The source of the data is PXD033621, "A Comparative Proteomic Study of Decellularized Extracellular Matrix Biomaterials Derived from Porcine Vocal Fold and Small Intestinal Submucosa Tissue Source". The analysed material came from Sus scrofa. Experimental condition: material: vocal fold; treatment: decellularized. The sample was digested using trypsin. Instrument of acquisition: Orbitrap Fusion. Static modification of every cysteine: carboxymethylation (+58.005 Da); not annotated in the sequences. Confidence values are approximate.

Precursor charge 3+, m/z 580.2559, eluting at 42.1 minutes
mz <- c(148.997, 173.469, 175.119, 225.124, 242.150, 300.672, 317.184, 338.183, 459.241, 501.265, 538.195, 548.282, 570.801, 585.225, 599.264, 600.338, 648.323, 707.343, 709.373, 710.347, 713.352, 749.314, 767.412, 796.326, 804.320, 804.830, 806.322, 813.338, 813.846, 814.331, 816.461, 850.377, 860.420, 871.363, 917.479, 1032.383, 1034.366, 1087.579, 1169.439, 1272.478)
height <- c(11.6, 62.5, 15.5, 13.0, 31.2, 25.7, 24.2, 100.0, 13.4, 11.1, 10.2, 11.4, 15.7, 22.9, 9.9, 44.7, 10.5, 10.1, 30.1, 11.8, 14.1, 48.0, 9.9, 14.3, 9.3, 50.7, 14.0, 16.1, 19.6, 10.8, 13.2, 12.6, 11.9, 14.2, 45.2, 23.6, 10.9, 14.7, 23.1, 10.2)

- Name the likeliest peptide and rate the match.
  IQNTLHCCGVTDYR
Confidence: 0.99

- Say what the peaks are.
  y1 175.119
b2-NH3 225.124
b2 242.150
y2 338.183
y9++ 585.225
y6 710.347
y12++ 749.314
y13-NH3++ 804.830
y13++ 813.338
y13++ iso1 813.846
y7 871.363
y8 1032.383
y9 1169.439

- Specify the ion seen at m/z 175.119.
  The peak at m/z 175.119 belongs to y1, i.e. the last residue (R), charge 1+.

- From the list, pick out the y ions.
  y1, y2, y6, y7, y8, y9, y12 and y13.